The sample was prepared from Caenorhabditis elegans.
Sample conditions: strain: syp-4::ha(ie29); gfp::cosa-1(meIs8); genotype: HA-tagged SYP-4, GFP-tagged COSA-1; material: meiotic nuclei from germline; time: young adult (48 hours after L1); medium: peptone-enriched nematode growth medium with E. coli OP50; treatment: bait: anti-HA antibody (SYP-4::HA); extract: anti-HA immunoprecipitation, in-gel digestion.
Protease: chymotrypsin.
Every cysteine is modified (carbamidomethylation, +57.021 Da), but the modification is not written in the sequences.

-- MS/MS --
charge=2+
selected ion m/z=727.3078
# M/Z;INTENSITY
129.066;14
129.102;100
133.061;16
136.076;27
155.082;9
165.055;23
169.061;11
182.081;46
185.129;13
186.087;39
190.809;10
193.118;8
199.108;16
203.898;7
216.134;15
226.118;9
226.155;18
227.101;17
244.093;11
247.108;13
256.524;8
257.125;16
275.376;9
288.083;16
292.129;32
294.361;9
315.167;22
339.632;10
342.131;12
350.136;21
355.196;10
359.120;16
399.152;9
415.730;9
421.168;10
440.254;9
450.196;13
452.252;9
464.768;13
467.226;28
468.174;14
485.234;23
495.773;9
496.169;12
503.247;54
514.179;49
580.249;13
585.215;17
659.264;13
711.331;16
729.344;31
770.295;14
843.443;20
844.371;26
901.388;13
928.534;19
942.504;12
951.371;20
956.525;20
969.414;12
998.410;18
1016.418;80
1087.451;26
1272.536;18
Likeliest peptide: KADSTPEDGDAGQY
Reliability: 99%
Mass error: +0.4 ppm; Cleavages seen: 8 of 13; Protein: DNA-directed RNA polymerase III subunit RPC3 (let-611, Q8IG67); Taxon: Caenorhabditis elegans; Measured neutral mass: 1452.601 Da; Peptide ends: one end was not made by the enzyme
Labelled peaks: 182.081 y1, 951.371 y9, 315.167 b3, 503.247 b5, 729.344 b7, 844.371 b8, 901.388 b9, 1016.418 b10, 1087.451 b11, 1272.536 b13, 292.129 y2-H2O, 350.136 y3-NH3, 421.168 y4-NH3, 485.234 b5-H2O, 711.331 b7-H2O, 998.410 b10-H2O, 244.093 int GDA, 257.125 int AGQ, 288.083 int DGD, 342.131 int PED, 359.120 int DGDA, 399.152 int PEDG, 514.179 int PEDGD, 585.215 int PEDGDA, 136.076 Y immonium